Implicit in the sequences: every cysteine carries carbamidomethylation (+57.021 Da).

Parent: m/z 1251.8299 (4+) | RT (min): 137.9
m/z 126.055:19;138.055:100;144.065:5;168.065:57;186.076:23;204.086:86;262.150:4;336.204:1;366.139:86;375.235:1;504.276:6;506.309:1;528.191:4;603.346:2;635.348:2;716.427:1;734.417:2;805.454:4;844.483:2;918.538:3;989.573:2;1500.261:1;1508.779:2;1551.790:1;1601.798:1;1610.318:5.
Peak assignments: y2 at 262.150, y3 at 375.235, y4 at 504.276, y5 at 603.346, y6 at 716.427, y7 at 844.483, b3 at 336.204, b5 at 506.309, b6 at 635.348, b7 at 734.417, b8 at 805.454, b9 at 918.538, b10 at 989.573, ox HexNAc fragment at 138.055, ox HexNAc fragment at 144.065, ox HexNAc-2H2O at 168.065, ox HexNAc-H2O at 186.076, ox HexNAc at 204.086, ox HexHexNAc at 366.139, ox Hex2HexNAc at 528.191, Y0^2+ at 1508.779, Y1^2+ at 1610.318
Call: VVHAVEVALATFNAESN[Glycan:HexNAc5Hex6]GSYLQLVEISR
Conf.: 0.90
Modified residues: an N-glycan of composition HexNAc5Hex6 on N17 | Theoretical neutral mass: 5003.2804 Da | Precursor mass error: +2.0 ppm | Explained intensity: 95% | Bonds covered: 13 of 27 | Species: Bos taurus | Observed mass: 5003.290 Da | Order taken from the database: V1-H3, A4-V5, T11-L21, S27-R28

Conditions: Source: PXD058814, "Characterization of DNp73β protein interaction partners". The specimen is from Homo sapiens. Experimental condition: strain: Saos-2; material: cells; genotype: adenoviral overexpression of DNp73beta; extract: co-immunoprecipitate. The digesting enzyme was trypsin. Tandem mass spectra were obtained on Q Exactive HF by means of HCD fragmentation.